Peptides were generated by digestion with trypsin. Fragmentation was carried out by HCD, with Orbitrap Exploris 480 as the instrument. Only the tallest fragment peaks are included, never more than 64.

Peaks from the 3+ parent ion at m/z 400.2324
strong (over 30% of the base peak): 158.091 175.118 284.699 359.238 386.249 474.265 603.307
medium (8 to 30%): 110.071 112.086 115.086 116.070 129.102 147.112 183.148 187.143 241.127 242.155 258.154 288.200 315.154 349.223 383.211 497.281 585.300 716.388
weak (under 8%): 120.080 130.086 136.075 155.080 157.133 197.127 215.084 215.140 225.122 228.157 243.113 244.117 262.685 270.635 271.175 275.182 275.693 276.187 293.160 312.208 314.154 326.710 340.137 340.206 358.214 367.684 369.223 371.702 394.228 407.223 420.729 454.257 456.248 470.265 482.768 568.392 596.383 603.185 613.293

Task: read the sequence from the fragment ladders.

The precursor is at m/z 400.2324, its charge is 3+, and its neutral mass is 1197.675 Da.

y series, C-terminal end first, starting from the mass of water plus a proton (19.018):
y1 175.118: +156.100 = R
y2 288.200: +113.082 = L/I
y3 359.238: +71.038 = A
y4 474.265: +115.027 = D
y5 603.307: +129.042 = E
y6 716.388: +113.081 = L/I
Between the last y ion and the whole peptide (MH+): 482.29 = a gap (residues unknown)

Reading from the N-terminal end, the b series starts at a proton (1.007):
b2 258.154: +257.147 = a gap that could be E + K, or R + T
b3 386.249: +128.095 = K
b5 596.383: +210.134 = a gap that could be L/I + P

Given the precursor mass, the b ion at 386.249 and the y ion at 716.388 break bonds that are 97.05 apart: P

Combined: <gap 257.147>KPLEDALR. These steps give only the mass of each gap. Each L may be isoleucine.

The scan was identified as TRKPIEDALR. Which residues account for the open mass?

The gap of 257.147 is TR, calculated 257.149.
Calculated mass 1197.683 Da; observed 1197.675 Da.

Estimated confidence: 0.99
Annotated peaks: 175.118: y1 | 288.200: y2 | 359.238: y3 | 474.265: y4 | 603.307: y5 | 716.388: y6 | 407.223: y7²⁺ | 258.154: b2 | 386.249: b3 | 242.155: b4²⁺ | 596.383: b5 | 420.729: b7²⁺ | 456.248: b8²⁺ | 158.091: y1-NH3 | 271.175: y2-NH3 | 585.300: y5-H2O | 241.127: b2-NH3 | 369.223: b3-NH3 | 568.392: a5 | 394.228: p-H2O³⁺ | 112.086: immonium R-NH3